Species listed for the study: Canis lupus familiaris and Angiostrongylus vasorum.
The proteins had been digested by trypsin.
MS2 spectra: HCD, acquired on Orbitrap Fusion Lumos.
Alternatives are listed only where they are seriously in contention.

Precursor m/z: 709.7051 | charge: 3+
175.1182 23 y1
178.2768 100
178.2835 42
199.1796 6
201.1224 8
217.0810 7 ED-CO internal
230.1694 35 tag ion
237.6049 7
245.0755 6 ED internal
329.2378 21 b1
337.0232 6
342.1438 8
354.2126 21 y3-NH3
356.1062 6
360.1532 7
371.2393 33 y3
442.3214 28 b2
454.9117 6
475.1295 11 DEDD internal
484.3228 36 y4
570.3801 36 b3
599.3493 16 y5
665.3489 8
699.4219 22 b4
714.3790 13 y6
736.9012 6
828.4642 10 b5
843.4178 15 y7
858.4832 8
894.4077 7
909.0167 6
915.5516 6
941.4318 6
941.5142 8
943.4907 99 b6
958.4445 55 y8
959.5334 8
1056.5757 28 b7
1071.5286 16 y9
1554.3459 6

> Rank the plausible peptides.
(+229.16)-VLQEEDLIDEDDIPVR
Posterior probability: 99%
Other possibilities: none in contention

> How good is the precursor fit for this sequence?
Computed m/z 709.7055, giving -0.5 ppm error.